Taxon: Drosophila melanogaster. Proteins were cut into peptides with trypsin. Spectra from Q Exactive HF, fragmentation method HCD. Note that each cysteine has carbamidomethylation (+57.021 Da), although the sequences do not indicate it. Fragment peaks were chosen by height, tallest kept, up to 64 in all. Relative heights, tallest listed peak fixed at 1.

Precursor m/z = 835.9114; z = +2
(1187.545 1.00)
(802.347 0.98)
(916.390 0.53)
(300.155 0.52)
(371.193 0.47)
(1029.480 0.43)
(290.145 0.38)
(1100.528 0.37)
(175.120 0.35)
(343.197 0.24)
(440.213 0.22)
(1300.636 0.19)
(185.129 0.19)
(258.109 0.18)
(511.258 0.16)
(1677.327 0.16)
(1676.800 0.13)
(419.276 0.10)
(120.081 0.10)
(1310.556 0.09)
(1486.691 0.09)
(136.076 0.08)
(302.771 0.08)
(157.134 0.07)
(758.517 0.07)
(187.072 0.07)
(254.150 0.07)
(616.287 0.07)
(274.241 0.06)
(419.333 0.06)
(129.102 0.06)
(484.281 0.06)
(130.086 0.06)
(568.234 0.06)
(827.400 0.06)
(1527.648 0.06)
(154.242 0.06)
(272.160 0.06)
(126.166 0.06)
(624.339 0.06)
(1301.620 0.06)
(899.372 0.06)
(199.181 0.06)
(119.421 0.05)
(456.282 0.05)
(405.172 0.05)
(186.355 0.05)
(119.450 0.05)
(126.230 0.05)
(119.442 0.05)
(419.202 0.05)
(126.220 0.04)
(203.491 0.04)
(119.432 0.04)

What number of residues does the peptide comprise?
Its length is 15 residues.

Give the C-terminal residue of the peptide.
R, arginine.

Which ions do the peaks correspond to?
y1 +R (175.12), y2 +D (290.15), y3 +D (405.17), y4 +Y (568.23), y6 +PH (802.35), y7 +N (916.39), y8 +L (1029.48), y9 +A (1100.53), y10 +S (1187.55), y11 +L (1300.64), y13 +DA (1486.69), b2 +IA (185.13), b3 +D (300.16), b4 +A (371.19), b5 +L (484.28), y7-17 (899.37), b7-18 (624.34), a2 (157.13), a3 (272.16), a4 (343.20), a5 (456.28), prec-17^2 (827.40), AD internal (187.07), ADA internal (258.11), imm Y (136.08)

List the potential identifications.
IADALSALNPHYDDR [99%]